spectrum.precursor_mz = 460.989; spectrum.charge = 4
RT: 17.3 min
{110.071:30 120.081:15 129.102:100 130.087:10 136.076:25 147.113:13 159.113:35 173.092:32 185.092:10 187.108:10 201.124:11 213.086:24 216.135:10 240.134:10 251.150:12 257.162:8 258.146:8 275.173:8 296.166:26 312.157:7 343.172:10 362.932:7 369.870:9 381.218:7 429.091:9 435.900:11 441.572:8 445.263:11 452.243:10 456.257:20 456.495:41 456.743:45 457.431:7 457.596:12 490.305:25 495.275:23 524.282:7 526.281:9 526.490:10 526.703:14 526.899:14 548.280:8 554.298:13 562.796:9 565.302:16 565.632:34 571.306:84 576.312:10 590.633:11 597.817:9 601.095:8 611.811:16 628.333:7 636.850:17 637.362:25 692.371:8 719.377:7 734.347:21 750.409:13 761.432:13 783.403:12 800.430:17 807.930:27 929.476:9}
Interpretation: ADRLYDSMKGKGTRDK
Est. probability: 0.99
Mods: none
Formula: C76H129N25O26S
Calculated mass: 1839.9261 Da
Matched intensity: 35%
Bond coverage: 9 of 15
From protein: Annexin A2 (ANXA2, P07355)
Protein positions: 271-286
Taxon: Homo sapiens
Neutral mass: 1839.927 Da
Stretches of unproven order: D2-R3, S7-M8, G10-K11, G12-D15
Peak identities:
- y(1)-H2O, 129.102
- y(1)-NH3, 130.087
- imm. Y, 136.076
- y(1), 147.113
- b(3), 343.172
- y(10)+++, 369.870
- y(7)++, 381.218
- y(8)++, 445.263
- b(4), 456.257
- precursor-H2O++++, 456.495
- precursor-H2O++++ 13C, 456.743
- internal-DRLY, 548.280
- y(10)++, 554.298
- y(5), 576.312
- y(15)+++, 590.633
- y(11)++, 611.811
- b(6), 734.347
- y(7), 761.432

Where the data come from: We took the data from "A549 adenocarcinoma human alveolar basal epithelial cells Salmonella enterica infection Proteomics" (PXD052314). The study's record names Escherichia coli and Homo sapiens. Conditions of this sample: strain: A549; material: cells. No protease digestion was performed before the peptides were measured. The instrument in this experiment was Orbitrap Exploris 480; ions were fragmented by HCD.